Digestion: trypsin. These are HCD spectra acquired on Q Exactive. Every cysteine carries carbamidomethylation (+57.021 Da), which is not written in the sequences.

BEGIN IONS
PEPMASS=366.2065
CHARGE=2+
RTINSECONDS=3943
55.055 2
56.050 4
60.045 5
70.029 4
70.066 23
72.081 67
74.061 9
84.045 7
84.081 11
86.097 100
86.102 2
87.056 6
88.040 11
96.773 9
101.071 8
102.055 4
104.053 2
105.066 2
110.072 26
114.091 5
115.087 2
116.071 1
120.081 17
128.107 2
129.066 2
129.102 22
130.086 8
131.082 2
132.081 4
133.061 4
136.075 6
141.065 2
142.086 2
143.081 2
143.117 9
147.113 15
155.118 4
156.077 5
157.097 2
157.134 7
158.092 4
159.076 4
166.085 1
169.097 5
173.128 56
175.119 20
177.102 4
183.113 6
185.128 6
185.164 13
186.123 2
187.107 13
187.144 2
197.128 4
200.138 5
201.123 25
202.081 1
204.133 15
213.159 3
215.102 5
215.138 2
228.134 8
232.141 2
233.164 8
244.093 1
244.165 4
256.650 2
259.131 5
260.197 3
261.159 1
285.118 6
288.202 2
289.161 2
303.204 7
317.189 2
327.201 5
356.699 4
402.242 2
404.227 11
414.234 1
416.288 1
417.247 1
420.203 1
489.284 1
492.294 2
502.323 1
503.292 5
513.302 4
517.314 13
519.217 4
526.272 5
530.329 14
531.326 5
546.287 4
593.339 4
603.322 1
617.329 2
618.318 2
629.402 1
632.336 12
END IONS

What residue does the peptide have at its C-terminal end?
That is arginine (R).

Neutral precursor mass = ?
730.398 Da, from (m/z − 1.00728) × 2.

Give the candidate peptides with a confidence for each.
VDLSAAR
Probability: 95%

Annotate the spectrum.
175.12: y1, 317.19: y3, 404.23: y4, 517.31: y5, 632.34: y6, 215.10: b2, 158.09: y1-NH3, 187.11: a2, 60.05: Imm-S, 72.08: Imm-V, 86.10: Imm-L/I, 88.04: Imm-D

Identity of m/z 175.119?
m/z 175.119 is y1: the last residue (R), charge 1+.

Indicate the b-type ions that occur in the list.
b2.